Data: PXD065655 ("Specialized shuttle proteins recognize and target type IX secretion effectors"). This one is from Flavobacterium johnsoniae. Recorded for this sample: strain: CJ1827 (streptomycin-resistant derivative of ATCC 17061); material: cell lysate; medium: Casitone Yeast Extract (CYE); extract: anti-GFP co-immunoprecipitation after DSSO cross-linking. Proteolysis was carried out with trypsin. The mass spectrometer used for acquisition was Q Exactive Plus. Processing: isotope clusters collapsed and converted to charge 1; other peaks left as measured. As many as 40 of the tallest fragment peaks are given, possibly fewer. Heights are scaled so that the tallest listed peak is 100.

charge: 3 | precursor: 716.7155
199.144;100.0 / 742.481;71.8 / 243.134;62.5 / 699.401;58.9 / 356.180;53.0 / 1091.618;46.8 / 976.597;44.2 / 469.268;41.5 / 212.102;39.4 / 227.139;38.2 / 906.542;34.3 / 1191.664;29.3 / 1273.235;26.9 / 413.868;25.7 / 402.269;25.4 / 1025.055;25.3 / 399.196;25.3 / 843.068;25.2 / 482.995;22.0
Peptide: (ac)-AIEINPNYTNAYLNLAALK - 0.40
Neutral mass: 2147.125 Da
Identified fragments:
199.144;100.0 a2 / 742.481;71.8 y7 / 243.134;62.5 int(IE) / 699.401;58.9 ? / 356.180;53.0 b3 / 1091.618;46.8 ? / 976.597;44.2 y9 / 469.268;41.5 b4 / 212.102;39.4 int(NP) / 227.139;38.2 b2 / 906.542;34.3 ? / 1191.664;29.3 y11 / 1273.235;26.9 ? / 413.868;25.7 ? / 402.269;25.4 y4 / 1025.055;25.3 ? / 399.196;25.3 ? / 843.068;25.2 ? / 482.995;22.0 ?